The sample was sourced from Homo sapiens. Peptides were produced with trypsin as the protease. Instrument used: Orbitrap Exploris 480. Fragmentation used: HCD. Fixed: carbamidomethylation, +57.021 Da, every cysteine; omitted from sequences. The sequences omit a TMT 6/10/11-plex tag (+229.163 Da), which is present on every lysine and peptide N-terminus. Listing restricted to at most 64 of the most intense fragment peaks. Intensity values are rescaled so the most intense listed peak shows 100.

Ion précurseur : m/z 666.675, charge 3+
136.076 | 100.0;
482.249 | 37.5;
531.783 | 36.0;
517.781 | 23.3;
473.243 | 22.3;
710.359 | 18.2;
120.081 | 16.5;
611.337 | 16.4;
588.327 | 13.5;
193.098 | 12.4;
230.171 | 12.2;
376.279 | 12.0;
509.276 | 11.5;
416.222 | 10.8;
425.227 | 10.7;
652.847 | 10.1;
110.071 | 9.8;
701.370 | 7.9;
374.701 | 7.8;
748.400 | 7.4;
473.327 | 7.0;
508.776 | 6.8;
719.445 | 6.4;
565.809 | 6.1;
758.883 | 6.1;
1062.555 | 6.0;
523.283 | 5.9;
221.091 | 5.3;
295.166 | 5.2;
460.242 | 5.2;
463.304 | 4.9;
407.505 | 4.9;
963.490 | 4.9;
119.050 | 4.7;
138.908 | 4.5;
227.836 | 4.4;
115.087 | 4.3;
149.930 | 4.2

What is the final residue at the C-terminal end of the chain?
L/I, leucine or isoleucine.

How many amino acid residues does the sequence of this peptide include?
The peptide is 15 residues long.

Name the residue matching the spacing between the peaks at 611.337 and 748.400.
Subtraction gives 137.063, which matches the residue mass of histidine (H) (137.059).

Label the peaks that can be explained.
295.166 y2 +YL, 611.337 b3 +FSF, 748.400 b4 +H, 374.701 b4 2+, 425.227 b5 2+ +T, 963.490 b6 +N, 482.249 b6 2+, 1062.555 b7 +V, 531.783 b7 2+, 588.327 b8 2+ +L, 652.847 b9 2+ +E, 710.359 b10 2+ +D, 758.883 y13-H2O 2+, 416.222 b5-H2O 2+, 473.243 b6-H2O 2+, 193.098 int(GY-CO), 221.091 int(GY), 110.071 immonium H, 120.081 immonium F, 136.076 immonium Y, 230.171 tag ion

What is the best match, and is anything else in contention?
FSFHTNVLEDNIGYL [very strong, 99%]

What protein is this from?
Retinol-binding protein 3 (RBP3, P10745), residues 1031 to 1045.